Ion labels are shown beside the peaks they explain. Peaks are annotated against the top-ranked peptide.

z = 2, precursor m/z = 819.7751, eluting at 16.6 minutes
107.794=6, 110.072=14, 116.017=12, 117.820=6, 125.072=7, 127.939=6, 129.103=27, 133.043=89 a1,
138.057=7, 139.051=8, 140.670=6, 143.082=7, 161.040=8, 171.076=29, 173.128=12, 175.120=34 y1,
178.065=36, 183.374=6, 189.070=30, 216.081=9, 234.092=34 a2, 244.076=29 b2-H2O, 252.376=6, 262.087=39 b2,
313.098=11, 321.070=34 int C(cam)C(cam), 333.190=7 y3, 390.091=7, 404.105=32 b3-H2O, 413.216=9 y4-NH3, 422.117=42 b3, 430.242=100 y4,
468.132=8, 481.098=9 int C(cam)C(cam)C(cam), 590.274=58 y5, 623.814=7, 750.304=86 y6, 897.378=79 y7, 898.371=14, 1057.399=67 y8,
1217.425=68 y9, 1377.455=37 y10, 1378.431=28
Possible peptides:
1. C(cam)TC(cam)C(cam)C(cam)FC(cam)C(cam)PSAR	secure, 99%
PTMs: carbamidomethylation on C1, carbamidomethylation on C3, carbamidomethylation on C4, carbamidomethylation on C5, carbamidomethylation on C7 and carbamidomethylation on C8; Formula: C60H95N21O21S6; Calculated mass: 1637.5336 Da; Precursor error: +1.3 ppm; Explained intensity: 73%; Cleavages seen: 9 of 11

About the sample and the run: Sample from Homo sapiens. Sample details: strain: HUVEC (primary human umbilical vein endothelial cells); material: endothelial cells; extract: cytoplasmic protein fraction; treatment: untreated control; method: Q Exactive, data-dependent acquisition, label-free. Proteolysis: trypsin. The experiment used HCD for fragmentation.